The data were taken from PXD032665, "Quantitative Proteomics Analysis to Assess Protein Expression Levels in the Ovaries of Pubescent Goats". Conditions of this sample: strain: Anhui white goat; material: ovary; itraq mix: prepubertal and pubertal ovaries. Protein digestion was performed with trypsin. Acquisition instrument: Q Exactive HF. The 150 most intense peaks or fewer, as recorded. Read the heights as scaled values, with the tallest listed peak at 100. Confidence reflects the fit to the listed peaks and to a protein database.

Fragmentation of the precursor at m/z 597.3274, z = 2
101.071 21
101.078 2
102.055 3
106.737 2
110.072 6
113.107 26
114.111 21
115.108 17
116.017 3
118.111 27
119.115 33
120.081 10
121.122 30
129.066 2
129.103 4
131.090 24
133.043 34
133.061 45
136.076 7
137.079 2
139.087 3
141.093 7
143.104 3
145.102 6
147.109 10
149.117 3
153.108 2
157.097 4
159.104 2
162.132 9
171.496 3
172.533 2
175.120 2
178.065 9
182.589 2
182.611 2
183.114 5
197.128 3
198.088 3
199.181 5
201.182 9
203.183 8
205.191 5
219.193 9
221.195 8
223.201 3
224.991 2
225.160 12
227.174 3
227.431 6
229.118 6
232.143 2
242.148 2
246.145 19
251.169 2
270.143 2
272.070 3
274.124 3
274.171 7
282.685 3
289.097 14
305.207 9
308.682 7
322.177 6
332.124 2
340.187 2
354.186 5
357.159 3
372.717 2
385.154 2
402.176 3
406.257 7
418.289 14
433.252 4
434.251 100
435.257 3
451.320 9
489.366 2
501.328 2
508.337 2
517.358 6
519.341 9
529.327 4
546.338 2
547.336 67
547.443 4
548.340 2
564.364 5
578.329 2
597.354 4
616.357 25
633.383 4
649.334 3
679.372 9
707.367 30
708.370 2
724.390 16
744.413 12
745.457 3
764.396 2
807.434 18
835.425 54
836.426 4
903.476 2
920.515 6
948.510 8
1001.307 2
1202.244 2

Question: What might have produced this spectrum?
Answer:
* [iTRAQ8plex]-EIC[Carbamidomethyl]QLLN | high, 95%

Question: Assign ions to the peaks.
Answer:
- immonium Q, 101.071
- immonium E, 102.055
- reporter, 113.107
- reporter, 114.111
- reporter, 115.108
- reporter, 118.111
- reporter, 119.115
- reporter, 121.122
- immonium C(cam), 133.043
- y1, 133.061
- int(LL-28), 199.181
- int(LL), 227.174
- y2-17, 229.118
- int(QL), 242.148
- y2, 246.145
- int(C[Carbamidomethyl]Q), 289.097
- int(IC[Carbamidomethyl]Q), 402.176
- a1, 406.257
- b1, 434.251
- b1 13C, 435.257
- a2, 519.341
- b2-18, 529.327
- b2, 547.336
- b2 13C, 548.340
- a3, 679.372
- b3, 707.367
- b3 13C, 708.370
- a4, 807.434
- b4, 835.425
- b4 13C, 836.426
- a5, 920.515
- b5, 948.510

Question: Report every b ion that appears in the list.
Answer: b1, b2, b3, b4 and b5.

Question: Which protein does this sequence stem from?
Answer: SEC24 homolog D, COPII coat complex component (SEC24D, A0A452G372), residues 1026 to 1032 (other genes whose proteins hold it: 1).